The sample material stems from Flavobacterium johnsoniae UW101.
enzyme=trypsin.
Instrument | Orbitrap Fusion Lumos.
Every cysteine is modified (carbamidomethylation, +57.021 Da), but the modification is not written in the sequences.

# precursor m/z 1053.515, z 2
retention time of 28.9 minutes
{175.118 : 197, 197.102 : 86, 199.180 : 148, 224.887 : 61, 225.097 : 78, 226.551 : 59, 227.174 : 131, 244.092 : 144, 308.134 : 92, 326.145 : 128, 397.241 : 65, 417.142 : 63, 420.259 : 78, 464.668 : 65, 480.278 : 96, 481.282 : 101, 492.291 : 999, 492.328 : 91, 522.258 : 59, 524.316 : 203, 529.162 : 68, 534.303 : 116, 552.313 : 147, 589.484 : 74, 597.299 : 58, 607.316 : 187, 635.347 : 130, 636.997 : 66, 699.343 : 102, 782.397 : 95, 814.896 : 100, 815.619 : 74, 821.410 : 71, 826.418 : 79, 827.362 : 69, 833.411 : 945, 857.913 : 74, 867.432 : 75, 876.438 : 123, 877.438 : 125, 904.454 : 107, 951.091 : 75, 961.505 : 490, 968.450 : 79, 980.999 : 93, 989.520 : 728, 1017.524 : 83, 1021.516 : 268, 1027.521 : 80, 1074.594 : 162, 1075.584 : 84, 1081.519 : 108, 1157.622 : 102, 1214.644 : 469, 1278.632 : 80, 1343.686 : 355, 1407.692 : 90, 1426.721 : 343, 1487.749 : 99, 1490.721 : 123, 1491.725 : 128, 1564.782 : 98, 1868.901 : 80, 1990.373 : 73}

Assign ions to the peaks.
492.291 → y4
833.411 → y7
961.505 → y8
1214.644 → y11-CH4SO
1343.686 → y12-CH4SO
1021.516 → precursor-CH4SO(2+)
524.316 → a5
175.118 → y1
607.316 → y5
1074.594 → y9
199.180 → a2
552.313 → b5
227.174 → b2
635.347 → b6-CH4SO
1491.725 → y13-CH4SO M+1
326.145 → internal TSH
1490.721 → y13-CH4SO
534.303 → b5-H2O
699.343 → b6
1157.622 → y10-CH4SO
308.134 → internal TSH-H2O
1407.692 → y12
968.450 → b9-CH4SO
821.410 → b8-CH4SO
397.241 → b4-H2O

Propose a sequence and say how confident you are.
{"IITSHM[Oxidation]EGM[Oxidation]IKPEDFGIR": "99%"}

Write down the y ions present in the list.
y1, y4, y5, y7, y8, y9 and y12.

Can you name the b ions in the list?
b2, b5 and b6.